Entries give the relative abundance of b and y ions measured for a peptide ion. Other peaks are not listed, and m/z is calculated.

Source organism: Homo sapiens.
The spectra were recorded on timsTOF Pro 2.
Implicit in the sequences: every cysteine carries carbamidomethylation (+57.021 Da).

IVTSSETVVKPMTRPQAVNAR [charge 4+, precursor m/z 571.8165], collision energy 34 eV
> 522.800/3% (b10++)
> 571.327/22% (b11++)
> 572.306/30% (y10++)
> 617.314/25% (b6+)
> 620.833/49% (y11++)
> 658.363/46% (y6+)
> 684.880/23% (y12++)
> 734.414/22% (y13++)
> 755.416/15% (y7+)
> 783.948/100% (y14++)
> 834.472/36% (y15++)
> 898.994/33% (y16++)
> 911.517/14% (y8+)
> 942.510/34% (y17++)
> 986.026/16% (y18++)
> 1240.658/13% (y11+)

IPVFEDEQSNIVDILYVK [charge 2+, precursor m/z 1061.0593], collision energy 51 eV
> 310.213/51% (b3+)
> 409.245/33% (y3+)
> 457.281/51% (b4+)
> 522.329/100% (y4+)
> 586.324/43% (b5+)
> 635.413/66% (y5+)
> 701.350/47% (b6+)
> 750.440/40% (y6+)
> 849.508/60% (y7+)
> 958.452/25% (b8+)
> 962.592/45% (y8+)
> 1076.635/44% (y9+)
> 1371.679/40% (b12+)

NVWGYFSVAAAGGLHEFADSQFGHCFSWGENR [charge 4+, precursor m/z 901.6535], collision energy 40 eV
> 400.198/51% (b3+)
> 448.206/6% (y7++)
> 457.219/100% (b4+)
> 475.226/78% (y4+)
> 596.751/69% (y9++)
> 620.283/46% (b5+)
> 661.305/37% (y5+)
> 748.337/74% (y6+)
> 767.351/39% (b6+)
> 806.341/57% (y13++)
> 854.383/40% (b7+)
> 895.406/50% (y7+)
> 899.374/61% (y15++)
> 972.908/75% (y16++)
> 996.966/64% (b19++)
> 1024.489/59% (b9+)
> 1037.429/84% (y17++)
> 1040.482/7% (b20++)
> 1055.436/47% (y8+)
> 1095.526/46% (b10+)
> 1105.958/50% (y18++)
> 1219.522/91% (y21++)
> 1249.517/33% (y10+)
> 1255.041/49% (y22++)
> 1290.559/71% (y23++)
> 1326.078/67% (y24++)
> 1375.612/54% (y25++)
> 1492.662/36% (y27++)
> 1565.190/6% (b28++)

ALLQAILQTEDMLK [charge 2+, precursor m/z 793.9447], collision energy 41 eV
> 260.197/28% (y2+)
> 298.213/70% (b3+)
> 391.237/33% (y3+)
> 426.271/42% (b4+)
> 497.308/42% (b5+)
> 506.264/21% (y4+)
> 610.392/28% (b6+)
> 635.307/40% (y5+)
> 723.476/38% (b7+)
> 736.355/20% (y6+)
> 851.535/11% (b8+)
> 864.413/69% (y7+)
> 952.583/17% (b9+)
> 977.497/100% (y8+)
> 1090.581/49% (y9+)
> 1161.618/50% (y10+)
> 1196.652/24% (b11+)
> 1289.677/30% (y11+)
> 1402.761/16% (y12+)

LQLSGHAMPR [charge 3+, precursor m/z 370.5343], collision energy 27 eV
> 242.150/30% (b2+)
> 272.172/17% (y2+)
> 306.158/34% (y5++)
> 334.668/38% (y6++)
> 378.185/34% (y7++)
> 403.212/23% (y3+)
> 434.727/33% (y8++)
> 474.249/30% (y4+)
> 611.308/24% (y5+)
> 668.330/15% (y6+)
> 755.362/100% (y7+)
> 868.446/23% (y8+)

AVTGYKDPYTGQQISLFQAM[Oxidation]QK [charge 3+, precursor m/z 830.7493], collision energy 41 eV
> 422.207/72% (y3+)
> 621.302/70% (y5+)
> 641.309/85% (b12++)
> 735.367/48% (b7+)
> 748.382/88% (y13++)
> 768.371/100% (y6+)
> 832.420/47% (b8+)
> 881.455/10% (y7+)
> 935.954/10% (y16++)
> 968.487/96% (y8+)
> 995.483/49% (b9+)
> 1081.571/75% (y9+)
> 1096.531/65% (b10+)
> 1153.552/66% (b11+)
> 1209.630/65% (y10+)
> 1210.102/10% (y21++)
> 1281.611/10% (b12+)

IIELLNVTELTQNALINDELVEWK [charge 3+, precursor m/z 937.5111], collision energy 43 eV
> 333.192/66% (y2+)
> 356.218/52% (b3+)
> 462.235/97% (y3+)
> 469.302/45% (b4+)
> 561.303/60% (y4+)
> 573.295/100% (y9++)
> 582.386/51% (b5+)
> 696.429/77% (b6+)
> 722.378/67% (y12++)
> 786.407/33% (y13++)
> 795.497/53% (b7+)
> 803.430/15% (y6+)
> 896.545/49% (b8+)
> 918.457/48% (y7+)
> 957.994/65% (y16++)
> 1025.588/51% (b9+)
> 1032.500/62% (y8+)
> 1115.073/52% (y19++)
> 1138.672/46% (b10+)
> 1145.584/58% (y9+)
> 1258.668/92% (y10+)
> 1329.705/37% (y11+)
> 1443.748/47% (y12+)
> 1552.858/34% (b14+)

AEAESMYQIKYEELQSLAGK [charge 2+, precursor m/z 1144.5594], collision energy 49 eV
> 475.287/100% (y5+)
> 603.346/44% (y6+)
> 619.239/51% (b6+)
> 716.430/33% (y7+)
> 782.303/57% (b7+)
> 845.473/74% (y8+)
> 910.361/12% (b8+)
> 1023.445/80% (b9+)
> 1137.579/79% (y10+)
> 1265.674/41% (y11+)
> 1443.646/37% (b12+)

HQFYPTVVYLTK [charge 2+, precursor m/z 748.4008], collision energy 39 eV
> 248.160/46% (y2+)
> 266.125/100% (b2+)
> 361.245/36% (y3+)
> 413.193/39% (b3+)
> 524.308/26% (y4+)
> 576.257/13% (b4+)
> 623.376/30% (y5+)
> 722.445/29% (y6+)
> 774.357/9% (b6+)
> 823.492/20% (y7+)
> 873.425/23% (b7+)
> 920.545/52% (y8+)
> 972.494/32% (b8+)
> 1083.609/63% (y9+)
> 1135.557/47% (b9+)
> 1230.677/24% (y10+)
> 1358.735/23% (y11+)

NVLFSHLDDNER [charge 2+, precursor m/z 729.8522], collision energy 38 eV
> 214.119/41% (b2+)
> 327.203/47% (b3+)
> 418.204/49% (y3+)
> 533.231/47% (y4+)
> 648.258/71% (y5+)
> 698.362/50% (b6+)
> 761.342/100% (y6+)
> 898.401/73% (y7+)
> 985.433/44% (y8+)
> 1041.500/14% (b9+)
> 1132.502/34% (y9+)
> 1245.586/40% (y10+)
> 1284.585/35% (b11+)

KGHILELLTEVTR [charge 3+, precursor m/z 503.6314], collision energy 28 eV
> 323.183/71% (b3+)
> 339.700/60% (b6++)
> 359.708/56% (y6++)
> 375.235/40% (y3+)
> 452.784/100% (b8++)
> 504.278/78% (y4+)
> 537.314/77% (y9++)
> 549.351/49% (b5+)
> 605.325/55% (y5+)
> 678.393/84% (b6+)
> 718.409/63% (y6+)
> 791.477/29% (b7+)
> 831.493/39% (y7+)
> 904.561/41% (b8+)

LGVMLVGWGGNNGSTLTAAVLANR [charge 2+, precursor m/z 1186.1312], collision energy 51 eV
> 270.181/68% (b3+)
> 289.162/53% (y2+)
> 360.199/100% (y3+)
> 473.283/95% (y4+)
> 572.352/71% (y5+)
> 613.374/52% (b6+)
> 643.389/91% (y6+)
> 670.396/18% (b7+)
> 714.426/87% (y7+)
> 815.473/38% (y8+)
> 856.475/41% (b8+)
> 913.496/62% (b9+)
> 928.557/60% (y9+)
> 970.518/71% (b10+)
> 1029.605/24% (y10+)
> 1084.561/16% (b11+)
> 1173.659/22% (y12+)
> 1198.604/33% (b12+)
> 1255.625/47% (b13+)
> 1287.702/79% (y13+)
> 1401.745/33% (y14+)
> 1458.766/24% (y15+)
> 1515.787/43% (y16+)